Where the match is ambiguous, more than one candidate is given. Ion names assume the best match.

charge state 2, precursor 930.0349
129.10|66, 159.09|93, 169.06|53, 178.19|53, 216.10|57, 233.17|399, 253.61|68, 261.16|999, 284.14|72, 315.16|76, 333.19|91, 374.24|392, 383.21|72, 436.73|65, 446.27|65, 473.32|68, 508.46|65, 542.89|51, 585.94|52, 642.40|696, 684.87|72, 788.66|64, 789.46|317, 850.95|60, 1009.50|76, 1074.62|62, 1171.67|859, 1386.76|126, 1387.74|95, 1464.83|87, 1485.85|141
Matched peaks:
ion	m/z
b2	261.16
y9	1171.67
y5	642.40
a2	233.17
b3	374.24
y6	789.46
y12	1485.85
y11	1386.76
Imm-W	159.09
y2	333.19
int(VNT)	315.16
int(PWV)	383.21
y11-H2O++	684.87
int(PW)	284.14
b4	473.32
y1-H2O	129.10
y3	446.27
y8	1074.62
int(NT)	216.10
Plausible peptides: {"IFIVNTPWVFPVLWK": "firm, 99%"}
Modifications: none
Molecular formula: C97H139N19O18
Matched intensity: 86%
Bonds covered: 9 of 14
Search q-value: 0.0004
Protein match: CRAL-TRIO domain-containing protein (NEMVEDRAFT_v1g96980, A7RXE8)
Position in protein: 159-173
Taxon: Nematostella vectensis
Measured neutral mass: 1858.055 Da

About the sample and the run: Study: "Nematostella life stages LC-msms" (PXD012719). Species of origin: Nematostella vectensis. Proteins were proteolysed with trypsin. Instrument used: Q Exactive. Processing: isotope clusters collapsed and converted to charge 1; other peaks left as measured.